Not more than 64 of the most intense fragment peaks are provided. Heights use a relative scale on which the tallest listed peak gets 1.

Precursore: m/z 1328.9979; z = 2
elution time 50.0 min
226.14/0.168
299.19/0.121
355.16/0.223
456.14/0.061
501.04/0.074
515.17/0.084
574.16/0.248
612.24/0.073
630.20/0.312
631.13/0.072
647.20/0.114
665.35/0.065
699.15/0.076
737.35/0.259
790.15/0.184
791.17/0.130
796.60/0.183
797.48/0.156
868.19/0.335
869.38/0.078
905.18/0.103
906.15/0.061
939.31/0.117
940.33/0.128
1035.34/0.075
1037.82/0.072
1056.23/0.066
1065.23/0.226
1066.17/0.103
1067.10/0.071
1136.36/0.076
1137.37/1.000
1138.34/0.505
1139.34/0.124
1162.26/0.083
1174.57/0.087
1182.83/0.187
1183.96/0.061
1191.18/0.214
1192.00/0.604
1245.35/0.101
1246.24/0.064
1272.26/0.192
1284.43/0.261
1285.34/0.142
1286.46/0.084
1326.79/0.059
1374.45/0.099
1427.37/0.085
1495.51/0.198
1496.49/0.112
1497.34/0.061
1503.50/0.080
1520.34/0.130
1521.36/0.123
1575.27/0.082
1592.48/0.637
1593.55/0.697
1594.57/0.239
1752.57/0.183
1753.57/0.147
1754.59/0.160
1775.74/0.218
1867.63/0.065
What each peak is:
299.19,y2
574.16,y4
737.35,y5
868.19,y6
939.31,y7
1137.37,y9
1284.43,y10
1495.51,y12
1592.48,y13
1752.57,y14
1867.63,y15
501.04,b4
630.20,b5
790.15,b6
905.18,b7
1065.23,b8
1162.26,b9
1520.34,b12
355.16,b3-18
612.24,b5-18
1503.50,b12-17
631.13,b5 isotope
869.38,y6 isotope
906.15,b7 isotope
1066.17,b8 isotope
1138.34,y9 isotope
1285.34,y10 isotope
1496.49,y12 isotope
1521.36,b12 isotope
1593.55,y13 isotope
1753.57,y14 isotope
First choice: DC(cam)PQEC(cam)DC(cam)PPNFPTAMYC(cam)DNR(+10) (almost certain)
Modified residues: carbamidomethylation on C2, carbamidomethylation on C6, carbamidomethylation on C8, carbamidomethylation on C18 and a heavy SILAC label on R21
Elemental formula: C100[13C]6H155N27[15N]4O39S5
Calculated mass: 2655.9785 Da
Mass error: +1.0 ppm
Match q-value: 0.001
Observed mass: 2655.981 Da

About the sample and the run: Sample source (organism): Sus scrofa domesticus. Explants homogenized in Tris with inhibitors, reduced with DTT, alkylated with iodoacetamide, GuHCl resuspension, trypsin digestion, C18 SPE; nanoLC on 50 cm EASY-Spray C18, 60 min gradient, Orbitrap Fusion Lumos DDA with CID ion-trap MS2. Enzyme: trypsin. Fragmentation by HCD; spectra measured on Orbitrap Fusion Lumos. Expect fragment mass errors of up to 0.5 m/z.